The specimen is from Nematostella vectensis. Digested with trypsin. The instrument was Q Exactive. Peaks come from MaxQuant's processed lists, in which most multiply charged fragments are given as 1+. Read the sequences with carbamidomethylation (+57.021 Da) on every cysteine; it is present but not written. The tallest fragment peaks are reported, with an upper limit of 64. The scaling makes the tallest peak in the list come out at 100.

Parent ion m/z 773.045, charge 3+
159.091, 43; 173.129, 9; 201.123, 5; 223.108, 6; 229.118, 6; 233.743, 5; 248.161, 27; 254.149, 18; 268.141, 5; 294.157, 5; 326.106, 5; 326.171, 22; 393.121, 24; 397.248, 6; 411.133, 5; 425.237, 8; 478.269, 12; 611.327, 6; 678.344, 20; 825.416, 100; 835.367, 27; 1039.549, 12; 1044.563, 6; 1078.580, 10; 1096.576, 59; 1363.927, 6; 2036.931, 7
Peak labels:
  825.416 y7
  1096.576 y10
  159.091 Imm-W
  835.367 b7
  248.161 y2
  393.121 b3-H2O
  326.171 PID internal
  678.344 y6
  478.269 y4
  1039.549 y9
  173.129 SI-CO internal
  425.237 PIDV internal
  223.108 a2
  229.118 ID internal
  201.123 SI internal
  411.133 b3
Peptide call: YSCPIDVWSIGTIFAEMVTK
ID confidence: 90%
Calculated mass: 2316.1170 Da
Explained intensity: 83%
Bond coverage: 8 of 19
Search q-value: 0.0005
Source protein: Protein kinase domain-containing protein (NEMVEDRAFT_v1g228964, A7RXS1)
Protein's organism: Nematostella vectensis
Neutral mass: 2316.113 Da